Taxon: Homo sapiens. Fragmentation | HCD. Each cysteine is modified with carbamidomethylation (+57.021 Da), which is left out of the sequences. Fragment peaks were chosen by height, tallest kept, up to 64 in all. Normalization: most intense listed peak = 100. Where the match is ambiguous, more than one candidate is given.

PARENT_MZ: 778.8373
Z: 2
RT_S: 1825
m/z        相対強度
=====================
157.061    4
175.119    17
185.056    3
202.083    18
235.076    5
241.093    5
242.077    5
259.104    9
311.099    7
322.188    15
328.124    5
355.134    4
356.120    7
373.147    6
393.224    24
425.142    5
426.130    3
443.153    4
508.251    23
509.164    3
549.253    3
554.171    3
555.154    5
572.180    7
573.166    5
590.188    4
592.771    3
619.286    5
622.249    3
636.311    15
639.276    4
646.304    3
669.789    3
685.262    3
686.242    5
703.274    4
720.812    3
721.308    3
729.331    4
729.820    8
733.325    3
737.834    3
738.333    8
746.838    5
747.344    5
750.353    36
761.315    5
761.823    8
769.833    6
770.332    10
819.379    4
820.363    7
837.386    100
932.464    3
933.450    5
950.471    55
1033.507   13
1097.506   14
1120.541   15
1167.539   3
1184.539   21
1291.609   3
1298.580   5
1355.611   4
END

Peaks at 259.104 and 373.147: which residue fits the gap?
The spacing comes out at 114.043. That corresponds to asparagine (N), residue mass 114.043.

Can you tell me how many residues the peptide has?
14 amino acid residues.

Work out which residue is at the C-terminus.
Arginine, symbol R.

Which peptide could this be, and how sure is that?
1. SNGNSM(ox)LSNQDAFR [99%]

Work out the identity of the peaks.
175.119: y(1); 185.056: b(2)-NH3; 202.083: b(2); 235.076: int. SM(ox); 241.093: b(3)-H2O; 242.077: b(3)-NH3; 259.104: b(3); 322.188: y(2); 355.134: b(4)-H2O; 356.120: b(4)-NH3; 373.147: b(4); 393.224: y(3); 443.153: b(5)-NH3; 508.251: y(4); 549.253: y(9)(2+); 590.188: b(6)-NH3; 592.771: y(10)(2+); 619.286: y(5)-NH3; 636.311: y(5); 669.789: y(12)-NH3(2+); 703.274: b(7)-NH3; 733.325: y(6)-NH3; 750.353: y(6); 769.833: p-H2O(2+); 770.332: p-NH3(2+); 819.379: y(7)-H2O; 820.363: y(7)-NH3; 837.386: y(7); 932.464: y(8)-H2O; 933.450: y(8)-NH3; 950.471: y(8); 1033.507: y(9)-CH4SO; 1097.506: y(9); 1120.541: y(10)-CH4SO; 1184.539: y(10); 1291.609: y(12)-CH4SO; 1298.580: y(11); 1355.611: y(12)

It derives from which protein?
Differentially expressed in FDCP 6 homolog (DEF6, Q9H4E7), residues 107 to 120.

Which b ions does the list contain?
b2, b3 and b4.

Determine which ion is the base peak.
The annotation at m/z 837.386 is y(7), which stands for the last 7 residues (SNQDAFR), charge 1+.